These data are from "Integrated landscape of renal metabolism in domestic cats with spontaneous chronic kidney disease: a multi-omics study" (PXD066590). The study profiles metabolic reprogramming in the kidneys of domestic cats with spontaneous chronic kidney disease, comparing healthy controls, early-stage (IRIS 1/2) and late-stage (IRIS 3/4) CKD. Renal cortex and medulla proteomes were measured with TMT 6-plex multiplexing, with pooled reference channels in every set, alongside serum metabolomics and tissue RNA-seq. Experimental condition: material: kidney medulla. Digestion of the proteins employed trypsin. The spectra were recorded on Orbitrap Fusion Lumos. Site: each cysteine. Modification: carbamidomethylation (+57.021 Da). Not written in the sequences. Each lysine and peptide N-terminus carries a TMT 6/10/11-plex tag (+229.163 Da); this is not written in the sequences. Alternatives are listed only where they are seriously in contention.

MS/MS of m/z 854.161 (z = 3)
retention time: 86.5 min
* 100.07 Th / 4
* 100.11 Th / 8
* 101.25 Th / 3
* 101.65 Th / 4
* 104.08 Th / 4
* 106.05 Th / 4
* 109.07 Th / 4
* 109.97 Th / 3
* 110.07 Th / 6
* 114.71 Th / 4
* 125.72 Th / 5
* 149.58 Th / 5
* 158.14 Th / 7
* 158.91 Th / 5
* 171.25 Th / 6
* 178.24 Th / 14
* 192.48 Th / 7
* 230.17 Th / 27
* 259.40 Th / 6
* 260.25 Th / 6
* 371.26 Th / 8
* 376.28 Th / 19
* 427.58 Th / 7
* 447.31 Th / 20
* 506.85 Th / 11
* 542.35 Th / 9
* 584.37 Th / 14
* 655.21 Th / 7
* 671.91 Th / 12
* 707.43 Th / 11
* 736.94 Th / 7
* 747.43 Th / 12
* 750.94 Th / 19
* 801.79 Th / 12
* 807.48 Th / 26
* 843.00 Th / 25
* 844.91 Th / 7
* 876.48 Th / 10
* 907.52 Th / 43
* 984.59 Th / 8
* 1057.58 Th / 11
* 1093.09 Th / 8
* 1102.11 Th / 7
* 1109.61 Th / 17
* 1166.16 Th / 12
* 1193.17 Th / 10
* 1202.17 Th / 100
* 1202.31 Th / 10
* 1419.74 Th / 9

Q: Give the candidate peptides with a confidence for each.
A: LQALKESGGASLAEYHAK
Confidence in the match: 99%

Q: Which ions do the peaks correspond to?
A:
mz,ion
110.07,H immonium
230.17,whole tag
376.28,y1+
447.31,y2+
506.85,b5++
542.35,b3+
584.37,y3+
671.91,b9++
707.43,b10++
747.43,y4+
750.94,b11++
807.48,b12++
843.00,b13++
876.48,y5+
907.52,b14++
1057.58,b16++
1093.09,b17++
1109.61,y17++
1419.74,y12+

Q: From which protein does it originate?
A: Apolipoprotein A-I (APOA1, A0ABI7YH13), residues 251 to 268.

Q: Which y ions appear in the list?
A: y1, y2, y3, y4, y5, y12 and y17.

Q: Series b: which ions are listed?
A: b3, b5, b9, b10, b11, b12, b13, b14, b16 and b17.

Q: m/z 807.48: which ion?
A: The peak at m/z 807.48 is the ion b12++, which here means the first 12 residues (LQALKESGGASL), charge 2+.